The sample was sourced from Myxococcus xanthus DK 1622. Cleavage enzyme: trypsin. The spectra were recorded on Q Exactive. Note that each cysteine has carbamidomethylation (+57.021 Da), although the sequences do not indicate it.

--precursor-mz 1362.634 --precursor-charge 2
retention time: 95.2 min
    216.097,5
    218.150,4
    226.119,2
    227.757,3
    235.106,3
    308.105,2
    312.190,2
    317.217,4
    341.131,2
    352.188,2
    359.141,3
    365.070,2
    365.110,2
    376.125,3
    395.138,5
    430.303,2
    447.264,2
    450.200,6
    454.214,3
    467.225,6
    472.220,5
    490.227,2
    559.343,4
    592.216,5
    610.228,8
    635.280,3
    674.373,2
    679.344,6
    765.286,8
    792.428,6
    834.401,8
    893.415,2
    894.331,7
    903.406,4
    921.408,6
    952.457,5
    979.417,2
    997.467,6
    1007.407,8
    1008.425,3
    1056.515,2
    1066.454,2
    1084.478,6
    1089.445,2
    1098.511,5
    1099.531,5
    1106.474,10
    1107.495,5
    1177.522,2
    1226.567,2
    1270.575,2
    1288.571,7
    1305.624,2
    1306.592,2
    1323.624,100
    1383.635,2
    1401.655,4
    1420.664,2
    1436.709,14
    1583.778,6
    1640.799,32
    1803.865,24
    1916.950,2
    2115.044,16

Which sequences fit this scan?
FSSQCPTLYGFIPQTYCDELVAK - 99%

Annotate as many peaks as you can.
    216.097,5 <internal-SQ>
    218.150,4 <y2+>
    226.119,2 <internal-PQ>
    227.757,3 <none>
    235.106,3 <b2+>
    308.105,2 <none>
    312.190,2 <internal-PTL>
    317.217,4 <y3+>
    341.131,2 <none>
    352.188,2 <none>
    359.141,3 <internal-CPT>
    365.070,2 <none>
    365.110,2 <none>
    376.125,3 <none>
    395.138,5 <none>
    430.303,2 <y4+>
    447.264,2 <none>
    450.200,6 <b4+>
    454.214,3 <none>
    467.225,6 <none>
    472.220,5 <internal-CPTL>
    490.227,2 <internal-PQTY>
    559.343,4 <y5+>
    592.216,5 <b5-H2O+>
    610.228,8 <b5+>
    635.280,3 <none>
    674.373,2 <y6+>
    679.344,6 <internal-PTLYGF>
    765.286,8 <internal-PQTYCD>
    792.428,6 <none>
    834.401,8 <y7+>
    893.415,2 <a8+>
    894.331,7 <none>
    903.406,4 <b8-H2O+>
    921.408,6 <b8+>
    952.457,5 <none>
    979.417,2 <none>
    997.467,6 <y8+>
    1007.407,8 <none>
    1008.425,3 <none>
    1056.515,2 <none>
    1066.454,2 <b9-H2O+>
    1084.478,6 <b9+>
    1089.445,2 <none>
    1098.511,5 <y9+>
    1099.531,5 <none>
    1106.474,10 <none>
    1107.495,5 <none>
    1177.522,2 <none>
    1226.567,2 <y10+>
    1270.575,2 <none>
    1288.571,7 <b11+>
    1305.624,2 <y11-H2O+>
    1306.592,2 <y11-NH3+>
    1323.624,100 <y11+>
    1383.635,2 <b12-H2O+>
    1401.655,4 <b12+>
    1420.664,2 <none>
    1436.709,14 <y12+>
    1583.778,6 <y13+>
    1640.799,32 <y14+>
    1803.865,24 <y15+>
    1916.950,2 <y16+>
    2115.044,16 <y18+>

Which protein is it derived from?
inorganic diphosphatase (ppa, Q1D0V7), residues 58 to 80.

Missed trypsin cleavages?
Zero.

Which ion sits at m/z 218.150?
That peak, m/z 218.150, is y2+: the last 2 residues (AK), charge 1+.

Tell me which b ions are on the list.
b2, b4, b5, b8, b9, b11 and b12.